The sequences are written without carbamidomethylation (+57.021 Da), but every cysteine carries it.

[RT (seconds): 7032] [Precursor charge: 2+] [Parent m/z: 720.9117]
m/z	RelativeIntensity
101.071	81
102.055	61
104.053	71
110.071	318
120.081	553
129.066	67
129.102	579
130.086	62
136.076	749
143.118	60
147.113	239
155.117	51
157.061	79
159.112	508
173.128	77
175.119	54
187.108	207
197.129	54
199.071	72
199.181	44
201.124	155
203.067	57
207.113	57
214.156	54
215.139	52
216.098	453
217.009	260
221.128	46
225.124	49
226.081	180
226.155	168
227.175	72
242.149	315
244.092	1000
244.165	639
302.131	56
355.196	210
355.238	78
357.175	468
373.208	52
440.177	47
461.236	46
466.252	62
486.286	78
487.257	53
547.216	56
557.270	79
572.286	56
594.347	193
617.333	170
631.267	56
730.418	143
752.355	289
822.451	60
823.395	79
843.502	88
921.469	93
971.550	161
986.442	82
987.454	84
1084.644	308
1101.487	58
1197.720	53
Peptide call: NEILQLLMLEPK (prob. 99%)
Chemical formula: C65H113N15O19S; Theoretical neutral mass: 1439.8058 Da; Precursor error: +2.1 ppm; Organism: Streptococcus mutans; Precursor neutral mass: 1439.809 Da; Order taken from the database: N1-E2
Marked peaks: {"y1": 147.113, "y2": 244.165, "y3": 373.208, "y4": 486.286, "y5": 617.333, "y6": 730.418, "y7": 843.502, "y8": 971.550, "y9": 1084.644, "y10": 1197.720, "b2": 244.092, "b3": 357.175, "y1-H2O": 129.102, "y1-NH3": 130.086, "y2-H2O": 226.155, "y3-H2O": 355.196, "b2-H2O": 226.081, "a2": 216.098, "internal IL-CO": 199.181, "internal LQ-CO": 214.156, "internal IL": 227.175, "internal LQ": 242.149, "internal LMLE": 487.257, "immonium Q": 101.071, "immonium E": 102.055, "immonium M": 104.053}

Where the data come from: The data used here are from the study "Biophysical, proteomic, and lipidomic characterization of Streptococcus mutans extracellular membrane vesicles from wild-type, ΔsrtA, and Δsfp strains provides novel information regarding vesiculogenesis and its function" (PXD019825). Biological source: Streptococcus mutans serotype C. Conditions of this sample: material: cytoplasmic membrane; medium: Terleckyj defined medium; genotype: srtA deletion. Digest: trypsin. For these measurements the instrument was Q Exactive HF.